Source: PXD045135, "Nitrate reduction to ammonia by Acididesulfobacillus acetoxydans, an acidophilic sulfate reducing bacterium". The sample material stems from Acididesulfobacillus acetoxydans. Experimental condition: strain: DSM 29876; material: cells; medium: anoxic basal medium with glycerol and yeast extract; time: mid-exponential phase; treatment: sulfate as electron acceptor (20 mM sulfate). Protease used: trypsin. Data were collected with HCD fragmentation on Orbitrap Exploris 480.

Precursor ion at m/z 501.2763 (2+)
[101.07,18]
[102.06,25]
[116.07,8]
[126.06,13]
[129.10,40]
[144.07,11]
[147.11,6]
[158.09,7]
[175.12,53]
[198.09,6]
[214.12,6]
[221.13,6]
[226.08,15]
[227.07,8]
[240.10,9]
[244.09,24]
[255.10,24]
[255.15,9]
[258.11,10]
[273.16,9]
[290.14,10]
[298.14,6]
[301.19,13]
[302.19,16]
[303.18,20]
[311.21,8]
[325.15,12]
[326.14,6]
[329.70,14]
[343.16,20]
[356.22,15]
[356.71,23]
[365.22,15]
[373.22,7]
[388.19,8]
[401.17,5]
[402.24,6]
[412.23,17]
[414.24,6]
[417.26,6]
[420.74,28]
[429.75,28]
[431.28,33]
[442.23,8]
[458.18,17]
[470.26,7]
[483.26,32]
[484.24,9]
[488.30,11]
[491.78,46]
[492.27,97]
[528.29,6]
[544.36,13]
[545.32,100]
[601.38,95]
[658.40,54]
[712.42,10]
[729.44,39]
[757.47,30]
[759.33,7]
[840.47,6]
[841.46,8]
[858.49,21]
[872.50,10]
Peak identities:
- y1, 175.12
- y2, 303.18
- y3, 431.28
- y4, 544.36
- y5, 601.38
- y5(2+), 301.19
- y6, 729.44
- y6(2+), 365.22
- y7, 858.49
- y7(2+), 429.75
- b1, 144.07
- b3, 401.17
- y1-NH3, 158.09
- y6-NH3, 712.42
- y6-NH3(2+), 356.71
- y7-H2O, 840.47
- y7-NH3, 841.46
- y7-H2O(2+), 420.74
- b2-H2O, 255.10
- a1, 116.07
- precursor-H2O(2+), 492.27
- int(EQ-H2O), 240.10
- int(EQ), 258.11
- imm(Q), 101.07
- imm(E), 102.06
Candidates, best first:
1) [Acetyl]-TEQGIKQR [99%]
Modified residues: acetylation on the N-terminus
Formula: C41H72N14O15
Calculated monoisotopic mass: 1000.5302 Da
Bonds covered: 7 of 7
Residues whose order the peaks leave open: none
Likely also present: QDVLGANKR (2+), giving b2 244.09, b3 343.16, y3 417.26, y4 488.30, y5 545.32, y6 658.40, y7 757.47, y8 872.50